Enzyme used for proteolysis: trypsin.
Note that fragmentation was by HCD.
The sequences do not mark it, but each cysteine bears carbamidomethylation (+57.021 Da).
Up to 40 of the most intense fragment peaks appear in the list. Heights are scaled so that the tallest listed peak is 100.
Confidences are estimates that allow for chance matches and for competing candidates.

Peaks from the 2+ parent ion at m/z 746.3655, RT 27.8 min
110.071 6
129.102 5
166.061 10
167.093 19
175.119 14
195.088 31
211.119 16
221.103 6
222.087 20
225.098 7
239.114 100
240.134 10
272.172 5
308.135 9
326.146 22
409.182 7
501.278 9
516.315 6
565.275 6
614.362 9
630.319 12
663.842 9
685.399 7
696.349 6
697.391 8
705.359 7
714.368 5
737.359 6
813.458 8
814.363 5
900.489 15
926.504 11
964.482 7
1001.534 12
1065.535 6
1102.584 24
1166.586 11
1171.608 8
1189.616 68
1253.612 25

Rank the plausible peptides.
THSTTSQAISVGM[Oxidation]R
Reliability: 99%

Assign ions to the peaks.
110.071  imm(H)
175.119  y1
211.119  a2
221.103  b2-H2O
225.098  int HS
239.114  b2
308.135  b3-H2O
326.146  b3
409.182  b4-H2O
501.278  y5-CH4SO
565.275  y5
614.362  y6-CH4SO
685.399  y7-CH4SO
714.368  p-CH4SO 2+
737.359  p-H2O 2+
813.458  y8-CH4SO
814.363  b8
900.489  y9-CH4SO
964.482  y9
1001.534  y10-CH4SO
1065.535  y10
1102.584  y11-CH4SO
1166.586  y11
1189.616  y12-CH4SO
1253.612  y12

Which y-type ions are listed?
y1, y5, y9, y10, y11 and y12.

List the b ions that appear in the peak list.
b2, b3 and b8.

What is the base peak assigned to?
Ion b2 is the peak at m/z 239.114: the first 2 residues (TH), charge 1+.

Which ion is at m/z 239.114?
m/z 239.114 corresponds to b2, i.e. the first 2 residues (TH), charge 1+.